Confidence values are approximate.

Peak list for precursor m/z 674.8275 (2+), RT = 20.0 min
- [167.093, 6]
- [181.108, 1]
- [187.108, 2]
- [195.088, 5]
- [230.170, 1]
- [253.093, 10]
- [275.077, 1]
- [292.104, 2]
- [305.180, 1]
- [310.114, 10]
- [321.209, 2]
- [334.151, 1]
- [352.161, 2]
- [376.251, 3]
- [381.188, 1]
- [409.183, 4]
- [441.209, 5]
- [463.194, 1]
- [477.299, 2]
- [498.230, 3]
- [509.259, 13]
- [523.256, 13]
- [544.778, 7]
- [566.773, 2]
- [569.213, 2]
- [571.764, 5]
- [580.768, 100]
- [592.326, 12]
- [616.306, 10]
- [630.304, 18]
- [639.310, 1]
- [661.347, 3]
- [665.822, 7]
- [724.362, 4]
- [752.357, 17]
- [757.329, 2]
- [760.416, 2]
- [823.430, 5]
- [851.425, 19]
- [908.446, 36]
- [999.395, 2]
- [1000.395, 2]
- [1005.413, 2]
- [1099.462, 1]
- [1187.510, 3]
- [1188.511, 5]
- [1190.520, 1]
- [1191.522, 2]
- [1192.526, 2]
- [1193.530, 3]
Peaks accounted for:
| m/z | ion |
|---|---|
| 167.093 | internal GH-CO |
| 195.088 | internal GH |
| 253.093 | internal HD |
| 310.114 | internal GHD |
| 352.161 | internal HDV |
| 376.251 | b1 |
| 409.183 | internal VGHD |
| 441.209 | y4 |
| 477.299 | b2 |
| 498.230 | y5 |
| 523.256 | b7^2 |
| 571.764 | b8-H2O^2 |
| 580.768 | b8^2 |
| 592.326 | b3 |
| 630.304 | b9^2 |
| 665.822 | precursor-H2O^2 |
| 724.362 | a4 |
| 752.357 | b4 |
| 757.329 | y7 |
| 823.430 | a5 |
| 851.425 | b5 |
| 908.446 | b6 |
Call: [TMTpro]-ATDC[Carbamidomethyl]VGHDVA, confident, 99%
Mods: a TMTpro tag on the N-terminus and carbamidomethylation on C4; Molecular formula: C49[13C]7H90N14[15N]2O20S; Error: -0.7 ppm; Intensity explained: 79%; Bond coverage: 9 of 9; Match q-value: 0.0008; Source protein: Hexokinase-1 (Hk1, P17710); Taxon: Mus musculus; Observed mass: 1347.640 Da; Cleavage: one end was not made by the enzyme; Order not shown by the fragments: none

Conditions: Source species: Mus musculus. Sample details: extract: streptavidin-enriched biotinylated proteins; fraction: fraction 1. Enzymatic digestion was performed using trypsin. Dissociation method: HCD.